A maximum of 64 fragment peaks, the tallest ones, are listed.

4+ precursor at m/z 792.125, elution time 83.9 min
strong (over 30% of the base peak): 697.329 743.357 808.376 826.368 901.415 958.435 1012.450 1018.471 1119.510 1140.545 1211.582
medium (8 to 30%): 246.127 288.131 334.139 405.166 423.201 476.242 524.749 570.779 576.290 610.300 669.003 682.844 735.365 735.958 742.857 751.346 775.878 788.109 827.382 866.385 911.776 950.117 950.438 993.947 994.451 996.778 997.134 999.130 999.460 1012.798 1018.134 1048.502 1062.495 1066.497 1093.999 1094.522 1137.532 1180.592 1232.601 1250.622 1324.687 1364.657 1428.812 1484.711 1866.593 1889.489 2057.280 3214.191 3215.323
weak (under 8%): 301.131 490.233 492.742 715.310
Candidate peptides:
1. LGM(ox)DGYRGISLANWMC(cam)LAKWESGYNTR - firm, 99%
Modifications: oxidation on M3 and carbamidomethylation on C16; Molecular formula: C138H209N39O41S3; Calculated mass: 3164.4630 Da; Share of listed intensity explained: 66%; Bond coverage: 19 of 26; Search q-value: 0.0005; Neutral mass: 3164.471 Da
Annotation:
ion	m/z
internal NW	301.131
internal MC(cam)L	405.166
b9++	490.233
b10-H2O++	524.749
y9++	570.779
y5	610.300
b13++	682.844
y6	697.329
y12++	742.857
b14++	775.878
y13++	808.376
y7	826.368
b8	866.385
y14++	901.415
y23+++	911.776
y24+++	950.117
y15++	958.435
y16++	993.947
y8-H2O	994.451
y25+++	999.130
y25+++ 13C	999.460
y8	1012.450
y26+++	1018.134
y26+++ 13C	1018.471
b10-H2O	1048.502
b10	1066.497
y18++	1093.999
y9	1140.545
y10	1211.582
b12-H2O	1232.601
b12	1250.622
y11	1324.687
b13	1364.657
y12	1484.711

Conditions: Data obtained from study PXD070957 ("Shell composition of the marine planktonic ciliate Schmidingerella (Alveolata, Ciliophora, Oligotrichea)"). Sample details: organism: Schmidingerella; strain: SPMC 176; material: shells; medium: artificial seawater with f/2 medium, fed Heterocapsa triquetra and Isochrysis galbana; extract: proteinase K then trypsin digest. Enzyme: trypsin. The fragmentation method was HCD, and the measurements were made on Q Exactive.